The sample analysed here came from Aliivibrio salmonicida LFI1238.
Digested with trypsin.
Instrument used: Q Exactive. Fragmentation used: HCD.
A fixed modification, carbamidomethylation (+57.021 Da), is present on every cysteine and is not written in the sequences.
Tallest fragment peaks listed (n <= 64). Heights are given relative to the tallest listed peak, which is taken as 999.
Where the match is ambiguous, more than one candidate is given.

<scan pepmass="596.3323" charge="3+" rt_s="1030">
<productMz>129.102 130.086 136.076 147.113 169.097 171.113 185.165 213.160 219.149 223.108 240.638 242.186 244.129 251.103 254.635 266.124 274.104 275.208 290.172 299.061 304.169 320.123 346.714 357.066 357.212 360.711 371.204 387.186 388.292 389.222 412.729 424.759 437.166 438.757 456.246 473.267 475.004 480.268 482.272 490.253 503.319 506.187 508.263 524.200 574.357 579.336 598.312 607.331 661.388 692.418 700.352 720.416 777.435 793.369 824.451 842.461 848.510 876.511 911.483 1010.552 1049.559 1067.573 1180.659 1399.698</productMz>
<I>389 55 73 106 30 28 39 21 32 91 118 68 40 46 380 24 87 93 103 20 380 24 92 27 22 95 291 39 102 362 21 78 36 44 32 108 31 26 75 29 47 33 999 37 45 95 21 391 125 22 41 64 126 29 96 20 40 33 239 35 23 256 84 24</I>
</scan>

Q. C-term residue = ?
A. Lysine, K.

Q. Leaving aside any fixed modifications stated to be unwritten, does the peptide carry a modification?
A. No, none.

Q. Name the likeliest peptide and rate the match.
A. RVDHVIGVSYSADLKK
Confidence: confident, 99%

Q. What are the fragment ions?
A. 129.102 -> y1-H2O, 130.086 -> y1-NH3, 136.076 -> Imm-Y, 147.113 -> y1, 171.113 -> internal IG, 185.165 -> internal VI-CO, 213.160 -> internal VI, 223.108 -> internal SY-CO, 242.186 -> internal LK, 244.129 -> internal GVS, 251.103 -> internal SY, 254.635 -> b4^2+, 274.104 -> internal SAD, 275.208 -> y2, 304.169 -> b5^2+, 357.212 -> internal DLK, 360.711 -> b6^2+, 371.204 -> b3, 387.186 -> internal SADL, 388.292 -> y3, 389.222 -> b7^2+, 412.729 -> y7^2+, 437.166 -> internal YSAD, 438.757 -> b8^2+, 456.246 -> y8^2+, 473.267 -> b9-H2O^2+, 480.268 -> a4, 482.272 -> b9^2+, 490.253 -> b4-H2O, 503.319 -> y4, 508.263 -> b4, 574.357 -> y5, 579.336 -> a5, 598.312 -> b11-H2O^2+, 607.331 -> b5, 661.388 -> y6, 692.418 -> a6, 700.352 -> b13^2+, 720.416 -> b6, 777.435 -> b7, 824.451 -> y7, 848.510 -> a8, 876.511 -> b8, 911.483 -> y8, 1010.552 -> y9, 1049.559 -> y10-H2O, 1067.573 -> y10, 1180.659 -> y11, 1399.698 -> b13

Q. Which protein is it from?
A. Small-conductance mechanosensitive channel (mscS, B6EKX8), residues 190 to 205.